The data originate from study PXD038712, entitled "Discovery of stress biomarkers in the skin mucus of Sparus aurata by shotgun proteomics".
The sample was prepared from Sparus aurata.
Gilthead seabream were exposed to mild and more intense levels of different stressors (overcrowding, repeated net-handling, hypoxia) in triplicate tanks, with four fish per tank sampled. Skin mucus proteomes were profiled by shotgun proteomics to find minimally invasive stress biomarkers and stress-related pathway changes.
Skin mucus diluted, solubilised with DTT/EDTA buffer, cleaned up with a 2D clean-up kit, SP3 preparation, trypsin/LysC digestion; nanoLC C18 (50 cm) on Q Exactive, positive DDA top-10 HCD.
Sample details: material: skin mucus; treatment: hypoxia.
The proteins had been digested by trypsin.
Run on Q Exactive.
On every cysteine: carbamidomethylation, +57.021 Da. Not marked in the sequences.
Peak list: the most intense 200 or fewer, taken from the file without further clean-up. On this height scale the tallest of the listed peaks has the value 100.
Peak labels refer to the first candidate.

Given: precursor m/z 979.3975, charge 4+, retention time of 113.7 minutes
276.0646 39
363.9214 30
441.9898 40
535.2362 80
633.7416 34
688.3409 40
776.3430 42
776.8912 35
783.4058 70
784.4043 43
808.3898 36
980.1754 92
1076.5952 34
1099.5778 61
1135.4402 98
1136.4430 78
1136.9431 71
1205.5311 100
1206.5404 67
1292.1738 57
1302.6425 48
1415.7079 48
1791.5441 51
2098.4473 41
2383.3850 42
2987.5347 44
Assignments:
535.2362	y4+
1135.4402	y18++
783.4058	b7+
1205.5311	b10+ +FCD
784.4043	b7+ isotope
1206.5404	b10+ isotope
Best hit: TPTICPLFCDYYNPDGECEWHYESCGKPCMK
Match confidence: 60%
Neutral mass: 3913.561 Da